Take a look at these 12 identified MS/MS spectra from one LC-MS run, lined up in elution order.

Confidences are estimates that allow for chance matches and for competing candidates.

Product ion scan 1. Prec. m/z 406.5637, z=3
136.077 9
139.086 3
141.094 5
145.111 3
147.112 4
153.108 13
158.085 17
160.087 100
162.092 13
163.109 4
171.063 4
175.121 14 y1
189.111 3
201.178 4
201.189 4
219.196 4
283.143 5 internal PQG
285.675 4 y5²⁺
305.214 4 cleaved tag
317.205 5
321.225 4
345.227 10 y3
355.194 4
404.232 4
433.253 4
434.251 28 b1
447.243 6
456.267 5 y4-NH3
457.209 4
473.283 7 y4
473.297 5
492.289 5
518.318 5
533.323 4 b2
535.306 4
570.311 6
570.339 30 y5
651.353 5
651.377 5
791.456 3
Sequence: [+304.2054]-EVDPQGLR, probability 0.99
Theoretical neutral mass: 1216.6719 Da | Intensity explained: 30%

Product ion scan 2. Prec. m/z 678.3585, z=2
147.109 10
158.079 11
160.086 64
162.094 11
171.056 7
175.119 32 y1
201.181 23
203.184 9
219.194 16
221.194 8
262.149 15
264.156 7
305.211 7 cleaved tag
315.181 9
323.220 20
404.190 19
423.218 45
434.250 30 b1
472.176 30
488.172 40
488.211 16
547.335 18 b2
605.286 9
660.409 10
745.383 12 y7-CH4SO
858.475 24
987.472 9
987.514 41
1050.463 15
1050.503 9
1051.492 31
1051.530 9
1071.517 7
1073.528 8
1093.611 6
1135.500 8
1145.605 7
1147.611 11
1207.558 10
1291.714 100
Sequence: [+304.2054]-ELLTTM[+15.9949]GDR, probability 0.90
Theoretical neutral mass: 1354.7069 Da | Intensity explained: 13%

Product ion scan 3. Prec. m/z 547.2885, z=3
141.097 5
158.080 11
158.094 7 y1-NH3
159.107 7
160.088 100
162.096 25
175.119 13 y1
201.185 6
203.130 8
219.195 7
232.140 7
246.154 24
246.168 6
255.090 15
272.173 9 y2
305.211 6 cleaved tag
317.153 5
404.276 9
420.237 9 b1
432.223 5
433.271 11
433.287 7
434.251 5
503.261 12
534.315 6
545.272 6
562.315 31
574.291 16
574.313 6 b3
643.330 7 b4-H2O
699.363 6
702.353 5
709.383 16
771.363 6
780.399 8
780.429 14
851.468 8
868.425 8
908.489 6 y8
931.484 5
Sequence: [+304.2054]-DGPSAPLEAPEPR, probability 0.90
Theoretical neutral mass: 1638.8520 Da | Intensity explained: 13%

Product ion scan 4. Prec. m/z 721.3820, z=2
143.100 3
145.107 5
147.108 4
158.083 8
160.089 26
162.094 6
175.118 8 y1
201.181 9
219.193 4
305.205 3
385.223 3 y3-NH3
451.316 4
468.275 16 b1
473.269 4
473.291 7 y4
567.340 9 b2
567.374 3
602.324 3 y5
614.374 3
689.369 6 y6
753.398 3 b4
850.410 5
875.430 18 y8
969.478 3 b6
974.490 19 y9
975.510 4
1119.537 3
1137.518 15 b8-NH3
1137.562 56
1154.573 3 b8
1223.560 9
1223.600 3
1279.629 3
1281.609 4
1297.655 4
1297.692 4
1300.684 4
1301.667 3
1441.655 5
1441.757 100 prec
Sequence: [+304.2054]-YVGESEANIR, probability 0.99
Theoretical neutral mass: 1440.7516 Da | Intensity explained: 53%

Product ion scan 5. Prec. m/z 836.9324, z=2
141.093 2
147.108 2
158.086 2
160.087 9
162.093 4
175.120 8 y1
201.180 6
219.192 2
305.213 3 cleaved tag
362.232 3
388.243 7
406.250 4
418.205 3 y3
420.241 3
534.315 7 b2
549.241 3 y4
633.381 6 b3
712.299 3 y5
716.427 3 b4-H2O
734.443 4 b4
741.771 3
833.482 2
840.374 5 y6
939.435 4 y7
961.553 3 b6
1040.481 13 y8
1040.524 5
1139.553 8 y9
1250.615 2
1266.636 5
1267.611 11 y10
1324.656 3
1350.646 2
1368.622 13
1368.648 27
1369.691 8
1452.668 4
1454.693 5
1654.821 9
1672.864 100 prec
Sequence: [+304.2054]-TQVTVQYMQDR, probability 0.99
Theoretical neutral mass: 1671.8557 Da | Intensity explained: 58%

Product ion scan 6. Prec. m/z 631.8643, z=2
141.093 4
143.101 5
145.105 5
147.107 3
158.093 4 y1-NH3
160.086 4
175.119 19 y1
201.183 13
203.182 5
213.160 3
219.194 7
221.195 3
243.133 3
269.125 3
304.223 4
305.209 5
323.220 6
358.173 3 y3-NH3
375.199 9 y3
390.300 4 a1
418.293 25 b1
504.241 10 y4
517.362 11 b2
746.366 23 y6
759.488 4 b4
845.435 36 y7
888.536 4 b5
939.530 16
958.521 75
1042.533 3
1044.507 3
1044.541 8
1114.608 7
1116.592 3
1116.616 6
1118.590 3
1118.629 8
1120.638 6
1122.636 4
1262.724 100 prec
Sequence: [+304.2054]-LVIEEAER, probability 0.99
Theoretical neutral mass: 1261.7185 Da | Intensity explained: 54%

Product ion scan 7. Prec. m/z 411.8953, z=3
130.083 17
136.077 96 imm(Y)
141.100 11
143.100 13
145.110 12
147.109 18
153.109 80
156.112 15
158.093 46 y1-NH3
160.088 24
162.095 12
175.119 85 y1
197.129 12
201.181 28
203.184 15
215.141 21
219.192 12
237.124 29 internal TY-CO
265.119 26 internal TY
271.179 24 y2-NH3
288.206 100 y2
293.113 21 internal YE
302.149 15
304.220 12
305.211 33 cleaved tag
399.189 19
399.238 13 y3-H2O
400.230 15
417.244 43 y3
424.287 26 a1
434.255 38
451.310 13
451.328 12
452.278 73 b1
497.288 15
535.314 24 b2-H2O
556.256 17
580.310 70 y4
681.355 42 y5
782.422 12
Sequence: [+304.2054]-FTTYEIR, probability 0.99
Theoretical neutral mass: 1232.6708 Da | Intensity explained: 62%

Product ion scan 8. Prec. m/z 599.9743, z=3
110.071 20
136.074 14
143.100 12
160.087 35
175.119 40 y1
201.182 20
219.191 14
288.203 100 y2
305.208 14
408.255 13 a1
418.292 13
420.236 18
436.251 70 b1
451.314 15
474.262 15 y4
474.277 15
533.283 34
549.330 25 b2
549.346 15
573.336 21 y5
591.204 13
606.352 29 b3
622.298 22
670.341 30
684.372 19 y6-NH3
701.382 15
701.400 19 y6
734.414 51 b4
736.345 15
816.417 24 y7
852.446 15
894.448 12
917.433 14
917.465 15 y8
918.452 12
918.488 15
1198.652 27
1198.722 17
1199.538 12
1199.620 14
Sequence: [+304.2054]-MLGQM[+15.9949]TDQVADLR, probability 0.99
Theoretical neutral mass: 1796.9068 Da | Intensity explained: 48%

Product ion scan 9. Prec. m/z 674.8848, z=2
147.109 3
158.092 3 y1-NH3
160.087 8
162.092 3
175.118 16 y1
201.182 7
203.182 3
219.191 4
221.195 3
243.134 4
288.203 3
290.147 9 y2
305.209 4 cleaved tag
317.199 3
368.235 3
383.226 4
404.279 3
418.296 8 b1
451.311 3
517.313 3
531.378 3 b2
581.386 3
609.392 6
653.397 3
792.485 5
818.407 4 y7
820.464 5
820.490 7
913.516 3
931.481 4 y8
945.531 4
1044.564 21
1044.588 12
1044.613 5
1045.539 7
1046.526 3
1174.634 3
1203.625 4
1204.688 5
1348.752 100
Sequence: [+304.2054]-LLQVSVDDR, probability 0.95
Theoretical neutral mass: 1347.7665 Da | Intensity explained: 17%

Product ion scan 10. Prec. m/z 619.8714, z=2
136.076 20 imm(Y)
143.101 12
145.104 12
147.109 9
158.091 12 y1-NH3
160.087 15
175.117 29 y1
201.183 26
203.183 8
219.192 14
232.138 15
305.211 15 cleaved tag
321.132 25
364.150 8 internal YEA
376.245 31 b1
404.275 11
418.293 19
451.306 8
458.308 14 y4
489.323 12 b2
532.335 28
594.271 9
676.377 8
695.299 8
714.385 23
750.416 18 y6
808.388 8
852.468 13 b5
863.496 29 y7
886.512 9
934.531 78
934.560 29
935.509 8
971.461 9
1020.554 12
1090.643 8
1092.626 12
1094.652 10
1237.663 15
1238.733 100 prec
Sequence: [+304.2054]-AIYEAVLR, probability 0.99
Theoretical neutral mass: 1237.7337 Da | Intensity explained: 40%

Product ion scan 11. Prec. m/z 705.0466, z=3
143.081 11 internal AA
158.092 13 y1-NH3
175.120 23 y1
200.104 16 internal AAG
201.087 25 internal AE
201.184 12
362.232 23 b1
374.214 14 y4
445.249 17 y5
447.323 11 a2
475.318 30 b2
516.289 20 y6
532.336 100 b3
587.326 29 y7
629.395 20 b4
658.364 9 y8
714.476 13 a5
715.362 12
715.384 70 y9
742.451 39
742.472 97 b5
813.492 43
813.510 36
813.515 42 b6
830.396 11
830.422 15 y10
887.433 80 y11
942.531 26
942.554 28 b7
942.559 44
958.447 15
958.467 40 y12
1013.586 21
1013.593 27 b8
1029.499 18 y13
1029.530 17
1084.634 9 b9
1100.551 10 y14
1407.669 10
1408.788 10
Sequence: [+304.2054]-GLGPLAEAAAAGDGAAAAGAAR, probability 0.99
Theoretical neutral mass: 2112.1230 Da | Intensity explained: 73%

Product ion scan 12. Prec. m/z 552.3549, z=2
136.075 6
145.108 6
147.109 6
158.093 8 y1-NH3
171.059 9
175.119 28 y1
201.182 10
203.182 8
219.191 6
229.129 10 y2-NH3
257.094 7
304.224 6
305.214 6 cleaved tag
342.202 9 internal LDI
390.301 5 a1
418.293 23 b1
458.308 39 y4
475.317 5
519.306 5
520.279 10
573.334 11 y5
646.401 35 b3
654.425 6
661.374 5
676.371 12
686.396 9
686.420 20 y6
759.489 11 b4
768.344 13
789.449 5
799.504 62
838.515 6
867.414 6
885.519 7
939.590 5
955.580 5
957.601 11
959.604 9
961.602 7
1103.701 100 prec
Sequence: [+304.2054]-LLDIVAR, probability 0.99
Theoretical neutral mass: 1102.7017 Da | Intensity explained: 55%

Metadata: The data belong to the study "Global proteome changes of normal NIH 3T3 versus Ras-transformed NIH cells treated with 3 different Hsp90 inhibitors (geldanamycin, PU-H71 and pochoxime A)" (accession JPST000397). The sample under study is from Mus musculus. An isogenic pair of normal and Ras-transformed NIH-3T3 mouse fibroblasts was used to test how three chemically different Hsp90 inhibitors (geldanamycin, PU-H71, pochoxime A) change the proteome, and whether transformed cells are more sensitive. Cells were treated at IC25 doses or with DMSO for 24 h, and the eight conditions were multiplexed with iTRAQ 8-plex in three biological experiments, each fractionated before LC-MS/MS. Cell pellets after 24 h inhibitor or DMSO treatment; tryptic digestion, iTRAQ 8-plex labelling, peptide fractionation, LC-MS/MS on TripleTOF 5600, quantification with ProteinPilot. Experimental condition: material: cultured fibroblast cells; time: 24 h treatment; medium: DMEM with 10% fetal bovine serum; mixed in run: normal NIH-3T3 and Ras-transformed NIH-3T3 cells treated with vehicle (DMSO), geldanamycin, PU-H71 or pochoxime A. Proteins were proteolysed with trypsin. Which instrument? TripleTOF 5600.